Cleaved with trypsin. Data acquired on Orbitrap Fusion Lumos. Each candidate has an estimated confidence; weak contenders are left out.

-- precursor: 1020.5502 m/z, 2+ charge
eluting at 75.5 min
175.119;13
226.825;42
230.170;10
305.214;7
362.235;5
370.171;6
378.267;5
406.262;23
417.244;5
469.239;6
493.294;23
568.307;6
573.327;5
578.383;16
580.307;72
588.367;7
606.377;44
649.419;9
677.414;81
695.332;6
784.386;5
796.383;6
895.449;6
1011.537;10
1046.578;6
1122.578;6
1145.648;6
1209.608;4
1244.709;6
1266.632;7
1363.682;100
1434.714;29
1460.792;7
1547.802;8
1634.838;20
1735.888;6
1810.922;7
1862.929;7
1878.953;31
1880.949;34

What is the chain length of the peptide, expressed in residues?
It has 16 residues.

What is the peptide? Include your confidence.
[+304.2071]-TSLAPGSQVVTDYLER
Posterior probability: 99%
Alternative assignments: none close

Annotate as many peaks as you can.
175.119 is y1+, 417.244 is y3+, 580.307 is y4+, 695.332 is y5+, 796.383 is y6+, 895.449 is y7+, 1122.578 is y9+, 1209.608 is y10+, 1266.632 is y11+, 1363.682 is y12+, 1434.714 is y13+, 1547.802 is y14+, 1634.838 is y15+, 406.262 is b1+, 493.294 is b2+, 606.377 is b3+, 677.414 is b4+, 1046.578 is b8+, 1145.648 is b9+, 1244.709 is b10+, 1460.792 is b12+, 588.367 is b3-H2O+, 378.267 is a1+, 578.383 is a3+, 649.419 is a4+, 1011.537 is parent-H2O++, 370.171 is int PGSQ, 469.239 is int PGSQV, 568.307 is int PGSQVV, 305.214 is tag ion

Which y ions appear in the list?
y1, y3, y4, y5, y6, y7, y9, y10, y11, y12, y13, y14 and y15.

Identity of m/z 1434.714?
For m/z 1434.714, the assignment is y13+: the last 13 residues (APGSQVVTDYLER), charge 1+.